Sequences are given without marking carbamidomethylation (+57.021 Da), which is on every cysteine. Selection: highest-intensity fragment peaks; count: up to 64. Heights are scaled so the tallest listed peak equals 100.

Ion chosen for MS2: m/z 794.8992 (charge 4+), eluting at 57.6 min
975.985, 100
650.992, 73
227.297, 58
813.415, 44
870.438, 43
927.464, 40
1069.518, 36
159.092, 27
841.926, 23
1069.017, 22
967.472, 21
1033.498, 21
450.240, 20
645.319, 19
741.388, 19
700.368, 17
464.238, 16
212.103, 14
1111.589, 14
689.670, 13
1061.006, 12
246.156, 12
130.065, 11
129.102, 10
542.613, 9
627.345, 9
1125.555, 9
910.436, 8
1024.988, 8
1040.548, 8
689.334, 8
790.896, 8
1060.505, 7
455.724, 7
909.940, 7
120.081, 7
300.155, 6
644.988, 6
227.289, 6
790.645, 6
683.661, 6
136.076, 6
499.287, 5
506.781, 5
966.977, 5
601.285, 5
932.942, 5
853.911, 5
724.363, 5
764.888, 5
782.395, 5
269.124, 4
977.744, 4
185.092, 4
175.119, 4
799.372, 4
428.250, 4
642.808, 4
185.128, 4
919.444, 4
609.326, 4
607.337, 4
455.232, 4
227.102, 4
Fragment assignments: 175.119 -> y1, 246.156 -> y2, 607.337 -> y11++, 700.368 -> y13++, 764.888 -> y14++, 813.415 -> y15++, 542.613 -> y15+++, 841.926 -> y16++, 870.438 -> y17++, 975.985 -> y19++, 650.992 -> y19+++, 1033.498 -> y20++, 689.334 -> y20+++, 1069.017 -> y21++, 1125.555 -> y22++, 428.250 -> b4, 499.287 -> b5, 627.345 -> b6, 741.388 -> b7, 927.464 -> b8, 464.238 -> b8++, 1040.548 -> b9, 1111.589 -> b10, 966.977 -> y19-H2O++, 967.472 -> y19-NH3++, 1024.988 -> y20-NH3++, 1060.505 -> y21-NH3++, 724.363 -> b7-NH3, 910.436 -> b8-NH3, 455.232 -> b8-H2O++, 455.724 -> b8-NH3++, 790.645 -> prec-NH3++++, 185.128 -> internal-LA, 212.103 -> internal-PN, 227.102 -> internal-PE, 269.124 -> internal-PNG, 300.155 -> internal-IDA, 159.092 -> immonium W, 689.670 -> y20+++ isotope, 790.896 -> prec-NH3++++ isotope, 1061.006 -> y21-NH3++ isotope, 1069.518 -> y21++ isotope
Putative peptide: KIDAAQNWLADPNGGPEGEEQIRGALAEAR
Estimated probability: 0.99
PTMs: none
Molecular formula: C135H214N42O47
Precursor error: +1.0 ppm
Cleavages seen: 16 of 29
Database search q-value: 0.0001
Protein match: Vinculin (VCL, P18206)
Location: 387-416
Species: Homo sapiens

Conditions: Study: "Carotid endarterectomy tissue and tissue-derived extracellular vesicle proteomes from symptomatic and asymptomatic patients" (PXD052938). The sample was sourced from Homo sapiens. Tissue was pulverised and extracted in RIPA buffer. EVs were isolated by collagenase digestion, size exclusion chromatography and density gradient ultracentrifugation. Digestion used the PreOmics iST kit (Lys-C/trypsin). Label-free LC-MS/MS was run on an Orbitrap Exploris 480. For digestion, trypsin was used. For these measurements the instrument was Orbitrap Exploris 480 and fragmentation was done by HCD.